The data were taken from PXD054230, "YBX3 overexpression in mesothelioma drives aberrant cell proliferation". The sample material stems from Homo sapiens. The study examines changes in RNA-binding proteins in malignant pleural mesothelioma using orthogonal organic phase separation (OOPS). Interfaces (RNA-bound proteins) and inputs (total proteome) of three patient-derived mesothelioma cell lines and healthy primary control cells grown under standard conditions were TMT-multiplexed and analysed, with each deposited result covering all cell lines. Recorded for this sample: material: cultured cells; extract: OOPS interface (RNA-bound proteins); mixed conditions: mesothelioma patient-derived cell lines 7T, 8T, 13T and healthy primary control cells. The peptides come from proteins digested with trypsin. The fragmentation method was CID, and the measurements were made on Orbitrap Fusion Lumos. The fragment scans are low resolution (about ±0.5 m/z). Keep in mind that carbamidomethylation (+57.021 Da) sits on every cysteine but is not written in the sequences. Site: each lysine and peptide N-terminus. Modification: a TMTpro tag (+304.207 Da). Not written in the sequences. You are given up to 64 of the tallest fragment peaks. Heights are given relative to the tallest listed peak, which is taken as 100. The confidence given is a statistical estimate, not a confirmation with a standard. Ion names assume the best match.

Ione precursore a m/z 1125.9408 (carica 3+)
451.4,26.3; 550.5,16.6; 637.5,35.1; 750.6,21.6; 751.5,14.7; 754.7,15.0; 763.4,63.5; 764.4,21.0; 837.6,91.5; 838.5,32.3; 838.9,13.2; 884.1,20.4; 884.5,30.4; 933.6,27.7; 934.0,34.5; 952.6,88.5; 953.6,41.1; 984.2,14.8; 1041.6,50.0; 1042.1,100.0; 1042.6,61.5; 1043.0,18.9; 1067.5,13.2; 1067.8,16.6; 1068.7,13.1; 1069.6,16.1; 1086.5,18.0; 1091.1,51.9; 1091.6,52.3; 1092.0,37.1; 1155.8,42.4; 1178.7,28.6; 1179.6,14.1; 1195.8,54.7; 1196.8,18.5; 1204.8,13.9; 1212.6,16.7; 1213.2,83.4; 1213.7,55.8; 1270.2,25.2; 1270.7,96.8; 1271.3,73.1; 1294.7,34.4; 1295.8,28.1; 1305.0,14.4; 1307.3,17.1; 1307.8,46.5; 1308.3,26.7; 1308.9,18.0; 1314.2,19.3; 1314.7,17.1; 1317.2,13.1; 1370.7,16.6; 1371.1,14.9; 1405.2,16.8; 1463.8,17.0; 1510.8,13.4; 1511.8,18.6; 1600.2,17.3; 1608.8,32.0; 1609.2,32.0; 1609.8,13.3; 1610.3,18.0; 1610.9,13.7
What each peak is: y1 at 451.4, y2 at 550.5, y3 at 637.5, y4 at 750.6, y5 at 837.6, y6 at 952.6, y9 at 1294.7, y11 at 1510.8, y16^2 at 1042.6, y18^2 at 1307.3, b4 at 763.4, b8^2 at 754.7, b10^2 at 884.5, b11^2 at 934.0, b12^2 at 984.2, b13^2 at 1041.6, b16^2 at 1212.6, b17^2 at 1270.2, b19^2 at 1370.7, y17^2 or b14^2 at 1091.1, b5-NH3 or y8-NH3 at 1178.7, b5 or y8 at 1195.8, b4 M+1 at 764.4, y5 M+1 at 838.5, y6 M+1 at 953.6, y9 M+1 at 1295.8
First choice: TEIDKPSQMQVTDVQDN(+0.98)SISVK [99%]
Mods: deamidation on N17 | Monoisotopic mass: 3374.8061 Da | Error: -1.6 ppm | Intensity explained: 46% | Backbone bonds with an ion: 13 of 21 | Source protein: Fibronectin (FN1, P02751) | Protein's organism: Homo sapiens | Observed mass: 3374.801 Da